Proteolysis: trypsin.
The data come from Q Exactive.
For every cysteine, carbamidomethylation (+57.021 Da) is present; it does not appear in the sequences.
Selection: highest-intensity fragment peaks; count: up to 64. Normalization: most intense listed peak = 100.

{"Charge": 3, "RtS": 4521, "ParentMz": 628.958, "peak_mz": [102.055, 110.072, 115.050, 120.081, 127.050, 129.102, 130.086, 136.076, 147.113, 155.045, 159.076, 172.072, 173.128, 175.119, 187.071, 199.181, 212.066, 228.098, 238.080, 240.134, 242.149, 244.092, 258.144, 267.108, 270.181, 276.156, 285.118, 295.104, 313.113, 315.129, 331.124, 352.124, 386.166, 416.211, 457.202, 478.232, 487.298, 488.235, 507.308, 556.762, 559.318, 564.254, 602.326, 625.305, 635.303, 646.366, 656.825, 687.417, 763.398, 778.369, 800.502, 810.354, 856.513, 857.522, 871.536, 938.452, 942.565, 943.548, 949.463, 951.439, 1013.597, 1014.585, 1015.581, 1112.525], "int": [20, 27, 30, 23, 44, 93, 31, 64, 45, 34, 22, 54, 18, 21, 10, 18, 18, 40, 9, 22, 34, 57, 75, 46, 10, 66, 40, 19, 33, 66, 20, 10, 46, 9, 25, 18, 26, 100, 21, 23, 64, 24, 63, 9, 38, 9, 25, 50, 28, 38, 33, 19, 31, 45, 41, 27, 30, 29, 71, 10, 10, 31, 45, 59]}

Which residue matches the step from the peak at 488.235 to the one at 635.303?
The gap is 147.068, which matches phenylalanine (F), residue mass 147.068.

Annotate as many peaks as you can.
{"147.113": "y1", "276.156": "y2", "488.235": "y4", "635.303": "y5", "763.398": "y6", "949.463": "y8", "1112.525": "y9", "556.762": "y9^2", "656.825": "y11^2", "778.369": "y14^2", "172.072": "b2", "129.102": "y1-18", "130.086": "y1-17", "258.144": "y2-18", "155.045": "b2-17", "212.066": "b3-17", "313.113": "b4-17", "244.092": "int(GGE)", "331.124": "int(GGES)", "478.232": "int(YGEK)", "102.055": "Imm-E", "120.081": "Imm-F", "136.076": "Imm-Y"}

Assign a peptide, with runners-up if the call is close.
{"GNGTGGESIYGEKFPDEK": "high, 99%"}